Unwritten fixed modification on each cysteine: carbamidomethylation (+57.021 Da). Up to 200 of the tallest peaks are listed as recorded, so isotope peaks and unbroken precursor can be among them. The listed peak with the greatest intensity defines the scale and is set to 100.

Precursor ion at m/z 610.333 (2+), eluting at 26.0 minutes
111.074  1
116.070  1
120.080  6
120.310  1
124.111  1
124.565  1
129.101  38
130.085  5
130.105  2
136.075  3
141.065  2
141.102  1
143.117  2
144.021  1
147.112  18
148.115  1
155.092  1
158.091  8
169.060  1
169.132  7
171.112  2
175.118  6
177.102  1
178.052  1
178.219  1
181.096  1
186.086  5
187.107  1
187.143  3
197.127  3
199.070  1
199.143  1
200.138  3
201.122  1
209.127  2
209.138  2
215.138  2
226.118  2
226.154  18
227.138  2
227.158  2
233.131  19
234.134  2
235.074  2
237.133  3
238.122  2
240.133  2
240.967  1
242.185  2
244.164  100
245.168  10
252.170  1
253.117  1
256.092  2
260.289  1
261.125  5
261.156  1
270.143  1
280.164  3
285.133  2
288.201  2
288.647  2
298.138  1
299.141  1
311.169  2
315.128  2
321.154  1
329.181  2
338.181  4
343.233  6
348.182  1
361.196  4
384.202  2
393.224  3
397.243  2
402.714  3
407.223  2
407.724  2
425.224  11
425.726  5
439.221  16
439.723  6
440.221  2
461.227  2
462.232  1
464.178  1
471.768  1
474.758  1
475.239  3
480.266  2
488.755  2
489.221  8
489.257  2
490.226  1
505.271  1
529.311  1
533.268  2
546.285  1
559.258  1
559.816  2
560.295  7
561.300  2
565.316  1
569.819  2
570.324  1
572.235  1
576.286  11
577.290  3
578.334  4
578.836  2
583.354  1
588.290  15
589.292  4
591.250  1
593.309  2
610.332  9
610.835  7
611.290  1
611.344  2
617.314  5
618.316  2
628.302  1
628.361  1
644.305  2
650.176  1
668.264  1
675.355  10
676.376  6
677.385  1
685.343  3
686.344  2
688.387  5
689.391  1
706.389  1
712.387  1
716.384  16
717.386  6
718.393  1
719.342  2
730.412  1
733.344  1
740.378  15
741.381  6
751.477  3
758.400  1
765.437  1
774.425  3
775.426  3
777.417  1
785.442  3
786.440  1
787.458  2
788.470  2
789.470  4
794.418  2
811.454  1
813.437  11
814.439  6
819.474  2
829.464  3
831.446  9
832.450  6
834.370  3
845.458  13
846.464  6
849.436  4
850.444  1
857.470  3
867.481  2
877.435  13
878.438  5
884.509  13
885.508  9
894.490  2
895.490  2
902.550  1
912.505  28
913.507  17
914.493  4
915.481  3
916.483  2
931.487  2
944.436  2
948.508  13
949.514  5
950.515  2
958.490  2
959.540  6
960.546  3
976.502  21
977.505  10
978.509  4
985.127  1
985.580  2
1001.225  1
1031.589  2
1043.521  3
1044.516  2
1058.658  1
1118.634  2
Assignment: M[Oxidation]LKGFFHVPK, near certain, 99%
Modified residues: oxidation on M1 | Molecular formula: C59H90N14O12S | Share of listed intensity explained: 59% | Protein: L-glutamate gamma-semialdehyde dehydrogenase (Fjoh_1753, A5FJ30) | Location: 1-10 | Organism: Flavobacterium johnsoniae | Measured neutral mass: 1218.651 Da
Peak identities: 147.112 -> y1, 244.164 -> y2, 343.233 -> y3, 774.425 -> y6, 831.446 -> y7, 959.540 -> y8, 261.125 -> b2, 593.309 -> b5, 740.378 -> b6, 877.435 -> b7, 439.221 -> b7++, 976.502 -> b8, 488.755 -> b8++, 129.101 -> y1-H2O, 130.085 -> y1-NH3, 226.154 -> y2-H2O, 227.138 -> y2-NH3, 197.127 -> b2-CH4SO, 529.311 -> b5-CH4SO, 576.286 -> b5-NH3, 288.647 -> b5-NH3++, 676.376 -> b6-CH4SO, 813.437 -> b7-CH4SO, 912.505 -> b8-CH4SO, 958.490 -> b8-H2O, 233.131 -> a2, 565.316 -> a5, 849.436 -> a7, 948.508 -> a8, 578.334 -> p-CH4SO++, 610.332 -> p++, 209.138 -> int. HV-CO, 237.133 -> int. HV, 242.185 -> int. LK, 285.133 -> int. FH, 384.202 -> int. FHV, 489.221 -> int. GFFH, 120.080 -> immonium F, 130.105 -> y1-H2O iso1, 148.115 -> y1 iso1, 227.158 -> y2-H2O iso1, 234.134 -> a2 iso1, 245.168 -> y2 iso1, 439.723 -> b7++ iso1, 440.221 -> b7++ iso2, 489.257 -> b8++ iso1, 490.226 -> int. GFFH iso1, 577.290 -> b5-NH3 iso1, 578.836 -> p-CH4SO++ iso1, 610.835 -> p++ iso1, 677.385 -> b6-CH4SO iso1, 741.381 -> b6 iso1, 775.426 -> y6 iso1, 814.439 -> b7-CH4SO iso1, 832.450 -> y7 iso1, 850.444 -> a7 iso1, 878.438 -> b7 iso1, 913.507 -> b8-CH4SO iso1, 949.514 -> a8 iso1, 950.515 -> a8 iso2, 960.546 -> y8 iso1, 977.505 -> b8 iso1, 978.509 -> b8 iso2

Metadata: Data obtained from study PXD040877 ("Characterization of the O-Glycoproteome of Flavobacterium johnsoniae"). Taxonomy: Flavobacterium johnsoniae UW101. Conditions of this sample: strain: UW101; material: soluble fraction; extract: SDS-PAGE gel bands, trypsin digest. Enzyme: trypsin. The experiment used Orbitrap Fusion Lumos as its mass spectrometer.